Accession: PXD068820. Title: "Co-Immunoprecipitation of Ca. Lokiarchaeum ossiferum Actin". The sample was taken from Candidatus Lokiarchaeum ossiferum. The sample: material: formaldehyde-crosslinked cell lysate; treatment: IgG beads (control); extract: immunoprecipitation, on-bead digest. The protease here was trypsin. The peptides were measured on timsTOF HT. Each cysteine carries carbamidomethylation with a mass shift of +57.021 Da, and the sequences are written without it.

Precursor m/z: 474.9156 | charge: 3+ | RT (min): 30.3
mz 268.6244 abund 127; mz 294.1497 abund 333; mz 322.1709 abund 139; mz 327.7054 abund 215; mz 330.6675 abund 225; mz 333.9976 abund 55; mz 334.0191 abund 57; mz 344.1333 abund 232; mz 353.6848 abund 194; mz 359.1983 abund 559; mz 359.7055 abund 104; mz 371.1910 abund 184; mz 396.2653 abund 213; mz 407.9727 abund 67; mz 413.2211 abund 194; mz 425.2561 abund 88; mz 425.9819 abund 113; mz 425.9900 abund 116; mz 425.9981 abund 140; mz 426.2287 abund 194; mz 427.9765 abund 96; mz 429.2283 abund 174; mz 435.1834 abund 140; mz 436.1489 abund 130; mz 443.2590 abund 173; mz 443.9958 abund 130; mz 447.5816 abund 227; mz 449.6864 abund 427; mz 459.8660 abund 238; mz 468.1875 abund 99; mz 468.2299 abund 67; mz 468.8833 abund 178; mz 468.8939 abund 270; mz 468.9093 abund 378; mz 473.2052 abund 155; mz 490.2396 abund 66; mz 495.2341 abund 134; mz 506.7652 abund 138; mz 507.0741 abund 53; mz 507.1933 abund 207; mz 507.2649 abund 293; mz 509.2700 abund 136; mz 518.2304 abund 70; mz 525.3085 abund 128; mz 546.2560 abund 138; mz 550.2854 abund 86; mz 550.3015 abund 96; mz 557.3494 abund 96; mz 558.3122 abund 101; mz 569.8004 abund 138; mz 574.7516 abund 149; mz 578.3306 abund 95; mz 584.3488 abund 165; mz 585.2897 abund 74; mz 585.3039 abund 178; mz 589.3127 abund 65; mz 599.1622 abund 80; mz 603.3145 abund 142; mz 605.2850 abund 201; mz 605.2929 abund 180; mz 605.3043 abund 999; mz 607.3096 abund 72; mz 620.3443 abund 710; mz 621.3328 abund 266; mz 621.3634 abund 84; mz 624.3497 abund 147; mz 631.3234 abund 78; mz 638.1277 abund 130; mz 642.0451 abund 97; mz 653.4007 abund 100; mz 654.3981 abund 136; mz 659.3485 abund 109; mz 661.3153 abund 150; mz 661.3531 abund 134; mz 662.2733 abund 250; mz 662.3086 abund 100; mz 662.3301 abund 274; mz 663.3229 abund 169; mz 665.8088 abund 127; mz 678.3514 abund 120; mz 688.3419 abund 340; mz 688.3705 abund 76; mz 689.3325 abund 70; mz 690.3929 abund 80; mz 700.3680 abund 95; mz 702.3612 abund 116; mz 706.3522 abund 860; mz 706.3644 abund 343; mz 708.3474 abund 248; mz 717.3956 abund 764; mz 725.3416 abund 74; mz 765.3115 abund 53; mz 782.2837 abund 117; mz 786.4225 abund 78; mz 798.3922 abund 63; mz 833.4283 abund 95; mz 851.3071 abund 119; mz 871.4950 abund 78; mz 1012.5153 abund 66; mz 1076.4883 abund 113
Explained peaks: y2 at 294.1497; y4 at 507.2649; y5 at 620.3443; y6 at 717.3956; y6^2 at 359.1983; b5 at 605.3043; b6 at 706.3522; b6^2 at 353.6848; y4-64 at 443.2590; y4-17 at 490.2396; y5-17 at 603.3145; y6-64 at 653.4007; y6-17 at 700.3680; y8-18^2 at 429.2283; y11-18^2 at 621.3328; b6-18 at 688.3419; b6-17 at 689.3325; b9-18 at 1012.5153; b9-18^2 at 506.7652; prec-18^3 at 468.9093
What it could be:
  YRDLGTPINVM[+15.9949]K: 90%
Elemental formula: C62H103N17O19S
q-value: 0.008
Protein: Tungsten-containing aldehyde ferredoxin oxidoreductase (NEF87_000184, A0ABY6HK49)
Position in protein: 238-249
Neutral mass: 1421.725 Da
Order not shown by the fragments: Y1-G5, N9-V10, M11-K12